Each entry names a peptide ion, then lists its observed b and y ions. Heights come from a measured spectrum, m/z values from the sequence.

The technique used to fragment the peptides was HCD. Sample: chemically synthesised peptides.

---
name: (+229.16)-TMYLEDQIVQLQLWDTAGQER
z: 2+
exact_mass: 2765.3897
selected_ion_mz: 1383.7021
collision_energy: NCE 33
peakList:
  - {mz: 1784.929, ab: 0.07, label: "y15+"}
  - {mz: 1563.829, ab: 0.07, label: "b11+"}
  - {mz: 1543.786, ab: 0.11, label: "y13+"}
  - {mz: 1450.745, ab: 0.11, label: "b10+"}
  - {mz: 1444.718, ab: 0.14, label: "y12+"}
  - {mz: 1322.686, ab: 0.21, label: "b9+"}
  - {mz: 1316.659, ab: 0.14, label: "y11+"}
  - {mz: 1223.618, ab: 0.29, label: "b8+"}
  - {mz: 1203.575, ab: 0.21, label: "y10+"}
  - {mz: 1110.534, ab: 0.39, label: "b7+"}
  - {mz: 1075.517, ab: 0.21, label: "y9+"}
  - {mz: 982.475, ab: 0.82, label: "b6+"}
  - {mz: 962.433, ab: 0.29, label: "y8+"}
  - {mz: 867.448, ab: 0.32, label: "b5+"}
  - {mz: 776.353, ab: 0.25, label: "y7+"}
  - {mz: 738.406, ab: 0.32, label: "b4+"}
  - {mz: 661.326, ab: 1.00, label: "y6+"}
  - {mz: 625.322, ab: 0.46, label: "b3+"}
  - {mz: 560.279, ab: 0.14, label: "y5+"}
  - {mz: 489.242, ab: 0.14, label: "y4+"}
  - {mz: 462.258, ab: 0.32, label: "b2+"}
  - {mz: 331.218, ab: 0.32, label: "b1+"}
  - {mz: 175.119, ab: 0.25, label: "y1+"}

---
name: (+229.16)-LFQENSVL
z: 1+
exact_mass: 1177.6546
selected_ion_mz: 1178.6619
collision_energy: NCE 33
peakList:
  - {mz: 1047.567, ab: 0.58, label: "b7+"}
  - {mz: 948.499, ab: 1.00, label: "b6+"}
  - {mz: 861.467, ab: 0.63, label: "b5+"}
  - {mz: 747.424, ab: 0.72, label: "b4+"}
  - {mz: 618.381, ab: 0.77, label: "b3+"}
  - {mz: 490.323, ab: 0.76, label: "b2+"}
  - {mz: 343.254, ab: 0.89, label: "b1+"}

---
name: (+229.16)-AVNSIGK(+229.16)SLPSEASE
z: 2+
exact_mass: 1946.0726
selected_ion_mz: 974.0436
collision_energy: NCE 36
peakList:
  - {mz: 1433.769, ab: 0.05, label: "y12+"}
  - {mz: 1328.830, ab: 0.10, label: "b9+"}
  - {mz: 1233.652, ab: 0.15, label: "y10+"}
  - {mz: 1215.746, ab: 0.13, label: "b8+"}
  - {mz: 1128.714, ab: 0.13, label: "b7+"}
  - {mz: 900.517, ab: 0.15, label: "b14++"}
  - {mz: 857.001, ab: 0.24, label: "b13++"}
  - {mz: 821.482, ab: 0.60, label: "b12++"}
  - {mz: 771.456, ab: 0.14, label: "b6+"}
  - {mz: 756.961, ab: 0.21, label: "b11++"}
  - {mz: 732.341, ab: 0.04, label: "y7+"}
  - {mz: 714.435, ab: 0.28, label: "b5+"}
  - {mz: 713.445, ab: 0.08, label: "b10++"}
  - {mz: 664.919, ab: 0.90, label: "b9++"}
  - {mz: 619.257, ab: 0.33, label: "y6+"}
  - {mz: 608.377, ab: 1.00, label: "b8++"}
  - {mz: 601.351, ab: 0.47, label: "b4+"}
  - {mz: 564.861, ab: 0.50, label: "b7++"}
  - {mz: 514.319, ab: 0.31, label: "b3+"}
  - {mz: 400.276, ab: 0.47, label: "b2+"}
  - {mz: 301.207, ab: 0.86, label: "b1+"}
  - {mz: 235.092, ab: 0.11, label: "y2+"}
  - {mz: 148.060, ab: 0.04, label: "y1+"}